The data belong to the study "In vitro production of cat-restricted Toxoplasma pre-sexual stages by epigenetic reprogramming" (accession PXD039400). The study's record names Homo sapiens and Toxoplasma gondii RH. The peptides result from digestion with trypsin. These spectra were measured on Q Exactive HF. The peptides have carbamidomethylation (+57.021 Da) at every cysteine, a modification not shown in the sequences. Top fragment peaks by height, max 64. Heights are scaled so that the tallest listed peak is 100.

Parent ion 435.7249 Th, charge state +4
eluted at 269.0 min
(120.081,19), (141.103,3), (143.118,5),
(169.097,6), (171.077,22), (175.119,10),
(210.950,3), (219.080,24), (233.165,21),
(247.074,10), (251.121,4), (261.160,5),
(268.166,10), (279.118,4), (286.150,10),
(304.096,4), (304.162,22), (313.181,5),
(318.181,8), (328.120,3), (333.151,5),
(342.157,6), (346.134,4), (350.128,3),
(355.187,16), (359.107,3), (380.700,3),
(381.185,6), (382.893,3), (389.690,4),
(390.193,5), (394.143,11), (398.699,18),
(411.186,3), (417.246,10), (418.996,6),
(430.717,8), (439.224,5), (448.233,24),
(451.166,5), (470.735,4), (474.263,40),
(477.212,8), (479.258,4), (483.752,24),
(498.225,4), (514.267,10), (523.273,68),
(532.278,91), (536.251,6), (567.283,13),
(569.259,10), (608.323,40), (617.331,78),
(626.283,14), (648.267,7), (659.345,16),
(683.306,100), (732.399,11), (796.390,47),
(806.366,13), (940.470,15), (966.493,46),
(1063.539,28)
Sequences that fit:
1. DMFIGLPAVIGGAGIER plus an aluminium ion in place of three protons (+23.958 Da), site not determined (fairly confident, 90%)
Source protein: L-lactate dehydrogenase (BN1205_023290, A0A0F7UY31)
Protein's organism: Toxoplasma gondii
Neutral mass: 1738.870 Da
Labelled peaks: 120.081 immonium F, 141.103 int(PA-CO), 169.097 int(PA), 175.119 y1, 219.080 a2, 233.165 int(FI-CO), 247.074 b2, 251.121 int(MF-CO), 261.160 int(FI), 268.166 int(GLP), 279.118 int(MF), 318.181 int(FIG), 328.120 y2, 333.151 y7-H2O(2+), 342.157 y7(2+), 389.690 y8-H2O(2+), 394.143 b3, 398.699 y8(2+), 439.224 y9-H2O(2+), 448.233 y9(2+), 483.752 y10(2+), 498.225 y4, 523.273 y11-H2O(2+), 532.278 y11(2+), 569.259 y5, 608.323 y13-H2O(2+), 617.331 y13(2+), 626.283 y6, 683.306 y7, 796.390 y8, 966.493 y10, 1063.539 y11